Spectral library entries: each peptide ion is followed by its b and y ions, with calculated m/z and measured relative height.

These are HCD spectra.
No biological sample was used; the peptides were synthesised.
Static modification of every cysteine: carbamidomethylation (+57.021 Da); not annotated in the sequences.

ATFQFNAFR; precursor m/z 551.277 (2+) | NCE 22
173.092 19 b2
175.119 6 y1
320.160 3 b3
322.187 9 y2
391.701 8 y6^2
393.224 9 y3
448.219 12 b4
465.235 100 y7^2
507.267 29 y4
515.759 15 y8^2
595.287 6 b5
654.336 73 y5
709.330 2 b6
780.367 2 b7
782.394 45 y6
927.436 1 b8
929.463 37 y7

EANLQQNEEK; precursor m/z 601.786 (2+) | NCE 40
147.113 100 y1
201.087 59 b2
276.155 68 y2
315.130 79 b3
405.198 21 y3
519.241 100 y4
647.299 65 y5
775.358 53 y6
888.442 47 y7
1002.485 21 y8

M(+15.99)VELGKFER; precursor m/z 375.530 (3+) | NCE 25
175.119 18 y1
226.119 24 y3^2
247.111 12 b2
290.166 12 y4^2
304.162 29 y2
318.677 53 y5^2
375.219 76 y6^2
376.154 6 b3
439.740 65 y7^2
451.230 100 y3
489.274 41 y8^2
579.325 6 y4
636.346 29 y5
749.430 6 y6

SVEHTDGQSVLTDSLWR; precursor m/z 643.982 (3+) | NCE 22
361.198 12 y2
389.198 12 y6^2
427.686 8 b8^2
445.740 27 y7^2
471.202 12 b9^2
520.736 27 b10^2
561.314 19 y4
577.278 23 b11^2
627.802 15 b12^2
676.341 42 y5
777.389 100 y6
854.364 12 b8
890.473 96 y7
941.396 27 b9
1040.464 31 b10
1153.548 8 b11

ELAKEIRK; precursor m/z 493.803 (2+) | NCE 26
147.113 7 y1
243.134 17 b2
372.740 28 y6^2
429.282 15 y7^2
442.266 2 b4
744.473 100 y6
840.494 6 b7

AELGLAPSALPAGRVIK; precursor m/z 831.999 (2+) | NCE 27
147.113 4 y1
201.087 6 b2
260.197 2 y2
314.171 3 b3
371.193 10 b4
484.277 11 b5
554.846 14 y11^2
555.314 16 b6
590.364 13 y12^2
646.906 2 y13^2
675.417 8 y14^2
731.959 14 y15^2
740.478 27 y7
810.436 3 b9
853.562 7 y8
923.520 3 b10
924.599 3 y9
1011.631 4 y10
1108.684 100 y11
1179.721 25 y12
1292.805 2 y13
1349.826 4 y14
1516.885 2 b16

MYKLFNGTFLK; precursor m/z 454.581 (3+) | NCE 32
147.113 100 y1
260.197 41 y2
295.111 7 b2
407.265 50 y3
508.313 16 y4
534.316 49 y9^2
536.290 10 b4
565.334 62 y5
615.848 17 y10^2
679.377 39 y6
683.359 9 b5
826.446 64 y7
939.530 99 y8

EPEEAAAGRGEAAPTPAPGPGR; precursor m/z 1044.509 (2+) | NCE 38
175.119 17 y1
227.103 12 b2
329.193 8 y3
356.145 11 b3
386.215 5 y4
483.267 41 y5
554.305 8 y6
627.262 5 b6
651.357 34 y7
695.863 5 y15^2
752.405 5 y8
766.900 5 y17^2
802.419 37 y18^2
849.458 31 y9
866.940 21 y19^2
911.422 6 b9
920.495 17 y10
931.461 6 y20^2
979.988 100 y21^2
991.532 25 y11
1097.486 6 b11
1168.523 6 b12
1177.596 37 y13
1239.560 10 b13
1437.661 6 b15
1605.750 6 b17

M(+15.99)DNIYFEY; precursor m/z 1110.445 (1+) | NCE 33
182.081 1 y1
263.070 79 b2
377.113 100 b3
458.192 3 y3
490.197 81 b4
653.260 10 b5
800.328 3 b6
929.371 2 b7

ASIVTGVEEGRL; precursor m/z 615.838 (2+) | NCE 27
159.076 5 b2
272.160 46 b3
345.224 9 y3
371.229 23 b4
430.727 7 y8^2
472.277 10 b5
474.267 10 y4
480.261 7 y9^2
529.298 3 b6
536.803 4 y10^2
603.310 28 y5
628.366 2 b7
702.378 12 y6
759.400 65 y7
860.447 100 y8
959.516 38 y9
1072.600 3 y10

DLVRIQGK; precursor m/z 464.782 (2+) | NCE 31
147.113 25 y1
204.134 64 y2
229.118 42 b2
328.187 4 b3
332.193 8 y3
350.727 14 y6^2
407.269 58 y7^2
445.277 12 y4
484.288 41 b4
597.372 25 b5
601.378 45 y5
700.446 100 y6
725.430 60 b6
782.452 41 b7
813.531 4 y7

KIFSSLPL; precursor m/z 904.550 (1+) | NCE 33
229.155 33 y2
242.186 5 b2
342.239 2 y3
389.255 8 b3
476.287 9 b4
563.319 19 b5
663.371 2 y6
676.403 100 b6
773.456 4 b7

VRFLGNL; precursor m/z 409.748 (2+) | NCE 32
132.102 40 y1
246.145 5 y2
256.177 25 b2
403.245 29 b3
416.250 2 y4
516.329 41 b4
573.351 74 b5
687.394 100 b6
719.420 3 y6